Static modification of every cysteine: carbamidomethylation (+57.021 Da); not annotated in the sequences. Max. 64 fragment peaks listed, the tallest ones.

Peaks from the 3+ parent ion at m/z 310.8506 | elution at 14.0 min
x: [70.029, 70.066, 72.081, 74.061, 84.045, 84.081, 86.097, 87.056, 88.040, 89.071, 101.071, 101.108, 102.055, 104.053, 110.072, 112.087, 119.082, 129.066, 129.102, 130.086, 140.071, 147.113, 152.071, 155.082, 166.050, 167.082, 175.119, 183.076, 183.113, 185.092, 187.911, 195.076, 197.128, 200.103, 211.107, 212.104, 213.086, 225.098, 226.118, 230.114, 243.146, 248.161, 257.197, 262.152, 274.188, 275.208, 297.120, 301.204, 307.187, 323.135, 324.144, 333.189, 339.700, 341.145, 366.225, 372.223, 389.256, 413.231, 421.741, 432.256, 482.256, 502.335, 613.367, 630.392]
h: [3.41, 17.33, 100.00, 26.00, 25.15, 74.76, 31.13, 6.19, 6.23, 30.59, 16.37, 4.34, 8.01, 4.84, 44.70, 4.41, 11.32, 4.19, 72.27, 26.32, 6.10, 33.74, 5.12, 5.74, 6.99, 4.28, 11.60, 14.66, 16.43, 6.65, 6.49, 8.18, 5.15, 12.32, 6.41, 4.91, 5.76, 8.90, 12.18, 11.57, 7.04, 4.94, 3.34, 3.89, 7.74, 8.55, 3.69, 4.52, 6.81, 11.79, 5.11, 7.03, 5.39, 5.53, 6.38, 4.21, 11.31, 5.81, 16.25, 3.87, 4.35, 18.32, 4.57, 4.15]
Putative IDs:
#1 AQTQLNKK (prob. 0.99)
Modifications: none
Mass error: +0.6 ppm
Explained intensity: 49%
Taxon: Homo sapiens
Labelled peaks: y1++ = 74.061, imm Q-NH3 = 84.045, imm K-NH3 = 84.081, imm L/I = 86.097, imm N = 87.056, imm Q = 101.071, imm K = 101.108, y1-H2O = 129.102, y1-NH3 = 130.086, y1 = 147.113, b2-NH3 = 183.076, b2 = 200.103, y2-H2O = 257.197, y2 = 275.208, y5-NH3++ = 307.187, y6++ = 366.225, y3-NH3 = 372.223, y3 = 389.256, y7-NH3++ = 421.741, y4 = 502.335, y5-NH3 = 613.367, y5 = 630.392

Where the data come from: Species of origin: Homo sapiens. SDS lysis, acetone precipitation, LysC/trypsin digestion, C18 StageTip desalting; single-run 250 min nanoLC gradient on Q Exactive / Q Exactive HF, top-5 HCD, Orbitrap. Conditions of this sample: material: high-grade serous ovarian tumour tissue; clinical group: high-grade serous ovarian cancer. Proteins were cut into peptides with trypsin. Frag. method: HCD.